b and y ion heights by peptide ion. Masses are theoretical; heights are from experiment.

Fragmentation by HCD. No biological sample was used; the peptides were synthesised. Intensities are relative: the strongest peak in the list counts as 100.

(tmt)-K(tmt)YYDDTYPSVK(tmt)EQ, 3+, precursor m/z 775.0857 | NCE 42
[572.308,100] b5^2;
[514.794,33] b4^2;
[916.530,22] y6;
[633.377,19] y3;
[622.832,16] b6^2;
[587.428,12] b1;
[1143.609,12] b5;
[819.477,11] y5;
[294.218,10] b1^2;
[375.749,9] b2^2;
[732.445,7] y4;
[457.281,6] b3^2;
[704.363,5] b7^2;
[1028.582,5] b4;
[147.076,3] y1;
[458.769,3] y6^2;
[750.491,3] b2;
[1244.656,3] b6;
[913.555,2] b3;
[1079.593,2] y7;
[1180.641,2] y8;
[1407.720,2] b7;
[787.383,1] y11^2;
[796.406,1] b9^2

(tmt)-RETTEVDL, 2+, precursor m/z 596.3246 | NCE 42
[423.730,100] b5^2;
[530.777,51] b7^2;
[846.452,37] b5;
[247.129,19] y2;
[473.264,17] b6^2;
[132.102,16] y1;
[359.208,11] b4^2;
[386.271,7] b1;
[1060.547,5] b7;
[717.409,3] b4;
[346.197,2] y3;
[515.314,2] b2;
[616.362,2] b3;
[945.520,2] b6

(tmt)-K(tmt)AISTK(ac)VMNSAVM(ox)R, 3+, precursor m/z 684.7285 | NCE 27
[565.371,100] b6^2;
[614.905,94] b7^2;
[386.278,60] b3^2;
[680.425,52] b8^2;
[824.375,33] y7;
[429.794,26] b4^2;
[693.335,25] y6;
[175.119,19] y1;
[816.481,18] b11^2;
[737.447,16] b9^2;
[480.318,15] b5^2;
[866.016,15] b12^2;
[923.444,15] y8;
[329.736,13] b2^2;
[780.963,13] b10^2;
[579.292,12] y5;
[1281.629,10] y11;
[858.581,6] b4;
[939.533,6] b13^2;
[1093.549,6] y9;
[771.549,5] b3;
[322.154,4] y2;
[294.218,3] b1^2

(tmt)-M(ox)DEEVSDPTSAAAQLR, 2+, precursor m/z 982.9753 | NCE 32
[914.505,100] y9;
[1051.445,21] b7;
[1116.564,8] y11;
[175.119,7] y1;
[1473.718,7] y14;
[492.233,5] b2;
[1215.633,5] y12;
[750.318,4] b4;
[849.386,4] b5;
[1029.532,4] y10;
[1344.675,4] y13;
[377.206,3] b1;
[716.405,3] y7;
[1588.745,3] y15;
[487.299,2] y4;
[558.336,2] y5;
[621.275,2] b3;
[629.373,2] y6;
[936.418,2] b6;
[288.203,1] y2;
[416.262,1] y3

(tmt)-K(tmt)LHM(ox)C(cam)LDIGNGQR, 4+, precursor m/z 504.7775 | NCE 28
[458.254,100] b7^3;
[531.263,77] y5;
[686.878,36] b7^2;
[419.289,34] b3^2;
[382.217,32] b5^3;
[759.374,28] y7;
[644.347,22] y6;
[474.242,16] y4;
[572.822,13] b5^2;
[328.874,12] b4^3;
[492.807,11] b4^2;
[360.199,10] y3;
[419.912,10] b6^3;
[514.956,7] b9^3;
[175.119,6] y1;
[495.949,6] b8^3;
[322.677,4] y6^2;
[629.364,4] b6^2;
[872.458,4] y8;
[279.862,2] b3^3;
[303.178,2] y2;
[350.760,2] b2^2;
[552.970,2] b10^3;
[590.266,2] y10^2;
[743.420,2] b8^2;
[771.930,2] b9^2;
[1032.489,2] y9;
[237.625,1] y4^2;
[266.135,1] y5^2;
[294.218,1] b1^2

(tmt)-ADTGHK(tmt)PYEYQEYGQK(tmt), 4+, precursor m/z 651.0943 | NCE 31
[561.356,100] y3;
[626.653,96] b12^3;
[534.814,91] b6^2;
[583.638,61] b11^3;
[724.419,52] y4;
[376.276,48] y1;
[939.475,43] b12^2;
[486.598,35] b9^3;
[729.393,35] b9^2;
[540.952,30] b10^3;
[853.462,30] y5;
[504.334,26] y2;
[574.303,26] b4;
[810.925,26] b10^2;
[874.954,22] b11^2;
[681.007,17] b13^3;
[416.234,13] b2;
[356.185,9] b5^2;
[356.878,9] b6^3;
[362.713,9] y4^2;
[664.872,9] b8^2;
[700.014,9] b14^3;
[443.584,4] b8^3;
[711.362,4] b5;
[767.375,4] y10^2;
[981.520,4] y6;
[1021.007,4] b13^2;
[1049.518,4] b14^2;
[1144.584,4] y7

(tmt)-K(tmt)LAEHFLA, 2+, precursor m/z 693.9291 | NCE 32
[519.329,100] b5^2;
[592.863,61] b6^2;
[450.800,27] b4^2;
[649.405,23] b7^2;
[900.592,10] b4;
[587.428,4] b1;
[487.266,3] y4;
[771.549,3] b3;
[700.512,2] b2;
[1037.651,2] b5;
[203.139,1] y2

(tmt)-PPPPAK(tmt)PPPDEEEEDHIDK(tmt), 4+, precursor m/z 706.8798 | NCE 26
[523.842,100] b6^2;
[741.044,65] b16^3;
[491.303,62] y2;
[778.739,45] b17^3;
[371.226,44] y4^2;
[604.387,42] y3;
[1042.533,31] b15^2;
[428.740,25] y5^2;
[889.918,24] y13^2;
[833.432,20] y18^3;
[376.276,18] y1;
[726.934,17] b10^2;
[686.825,16] y9^2;
[817.081,16] b18^3;
[557.783,15] y7^2;
[855.977,15] b12^2;
[856.473,13] y5;
[985.515,13] y6;
[493.261,12] y6^2;
[622.304,12] y8^2;
[712.700,11] y14^3;
[920.498,9] b13^2;
[791.456,8] b11^2;
[985.020,8] b14^2;
[593.614,7] y13^3;
[572.368,6] b7^2